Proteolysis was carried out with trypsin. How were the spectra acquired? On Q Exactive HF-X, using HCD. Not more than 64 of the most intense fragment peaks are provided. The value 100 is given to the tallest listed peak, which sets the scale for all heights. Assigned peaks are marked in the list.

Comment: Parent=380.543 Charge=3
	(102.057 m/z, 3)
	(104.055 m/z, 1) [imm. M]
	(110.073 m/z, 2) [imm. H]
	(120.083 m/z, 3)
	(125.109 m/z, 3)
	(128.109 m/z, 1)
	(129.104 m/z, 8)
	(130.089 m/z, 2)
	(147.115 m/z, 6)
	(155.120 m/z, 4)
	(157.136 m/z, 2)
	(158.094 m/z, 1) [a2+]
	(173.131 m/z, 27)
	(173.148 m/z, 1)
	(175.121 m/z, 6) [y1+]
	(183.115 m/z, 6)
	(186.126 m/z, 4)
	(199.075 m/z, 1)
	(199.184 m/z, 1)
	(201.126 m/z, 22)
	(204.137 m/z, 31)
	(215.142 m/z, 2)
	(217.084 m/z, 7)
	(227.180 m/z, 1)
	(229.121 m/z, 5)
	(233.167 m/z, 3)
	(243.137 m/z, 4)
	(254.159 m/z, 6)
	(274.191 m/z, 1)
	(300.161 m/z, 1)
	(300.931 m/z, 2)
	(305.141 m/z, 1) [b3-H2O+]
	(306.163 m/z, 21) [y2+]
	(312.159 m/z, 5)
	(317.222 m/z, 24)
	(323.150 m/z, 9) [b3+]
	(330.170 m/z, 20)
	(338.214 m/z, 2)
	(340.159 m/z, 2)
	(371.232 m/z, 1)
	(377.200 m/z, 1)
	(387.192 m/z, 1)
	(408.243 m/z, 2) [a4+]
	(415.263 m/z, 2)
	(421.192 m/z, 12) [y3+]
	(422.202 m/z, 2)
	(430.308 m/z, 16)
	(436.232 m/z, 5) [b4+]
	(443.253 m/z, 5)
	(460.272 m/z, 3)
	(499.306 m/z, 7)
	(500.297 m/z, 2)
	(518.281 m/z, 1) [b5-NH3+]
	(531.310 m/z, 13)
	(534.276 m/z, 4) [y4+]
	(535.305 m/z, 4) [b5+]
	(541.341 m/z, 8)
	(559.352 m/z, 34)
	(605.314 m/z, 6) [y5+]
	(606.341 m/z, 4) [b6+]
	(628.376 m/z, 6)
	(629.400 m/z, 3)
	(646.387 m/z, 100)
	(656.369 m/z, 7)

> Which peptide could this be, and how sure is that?
ANHIVALDMR
Estimated probability: 99%